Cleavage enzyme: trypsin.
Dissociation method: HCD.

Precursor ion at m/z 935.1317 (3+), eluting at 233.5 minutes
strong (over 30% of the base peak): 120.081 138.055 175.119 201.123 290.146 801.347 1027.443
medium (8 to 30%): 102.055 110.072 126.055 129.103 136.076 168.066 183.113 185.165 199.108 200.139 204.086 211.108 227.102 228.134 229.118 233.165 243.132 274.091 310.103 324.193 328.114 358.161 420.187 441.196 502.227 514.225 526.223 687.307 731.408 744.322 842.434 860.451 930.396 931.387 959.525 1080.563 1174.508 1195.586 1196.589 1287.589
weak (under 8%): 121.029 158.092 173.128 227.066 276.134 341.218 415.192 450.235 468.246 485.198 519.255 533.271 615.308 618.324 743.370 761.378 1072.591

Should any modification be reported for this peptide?
No, none.

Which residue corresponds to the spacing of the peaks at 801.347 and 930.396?
For a gap of 129.049, the match is glutamate (E), with residue mass 129.043.

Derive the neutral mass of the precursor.
Neutral mass: 2802.373 Da; formula: (m/z − 1.00728) × 3.

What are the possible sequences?
EVLSGFQVVLEDTVLFPEGGGQPDDR
Probability: 99%

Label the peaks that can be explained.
[(102.055, "a1"), (120.081, "immonium F"), (158.092, "y1-NH3"), (175.119, "y1"), (199.108, "int(PE-CO)"), (200.139, "int(QV-CO)"), (201.123, "a2"), (211.108, "b2-H2O"), (227.102, "int(PE)"), (228.134, "int(QV)"), (229.118, "b2"), (243.132, "int(LE)"), (276.134, "int(FQ)"), (290.146, "y2"), (324.193, "b3-H2O"), (328.114, "int(PDD)"), (358.161, "int(LED)"), (420.187, "int(SGFQ)"), (468.246, "b5-H2O"), (485.198, "y4-NH3"), (502.227, "y4"), (514.225, "y10^2"), (526.223, "int(PEGGGQ)"), (615.308, "b6-H2O"), (687.307, "y6"), (743.370, "b7-H2O"), (744.322, "y7"), (761.378, "b7"), (801.347, "y8"), (842.434, "b8-H2O"), (860.451, "b8"), (930.396, "y9"), (959.525, "b9"), (1027.443, "y10"), (1072.591, "b10"), (1174.508, "y11"), (1287.589, "y12")]

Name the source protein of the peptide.
Alanyl-tRNA editing protein Aarsd1 (AARSD1, Q9BTE6), residues 36 to 61.

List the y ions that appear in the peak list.
y1, y2, y4, y6, y7, y8, y9, y10, y11 and y12.

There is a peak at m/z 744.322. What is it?
The ion observed at m/z 744.322 is y7. It represents the last 7 residues (GGQPDDR), charge 1+.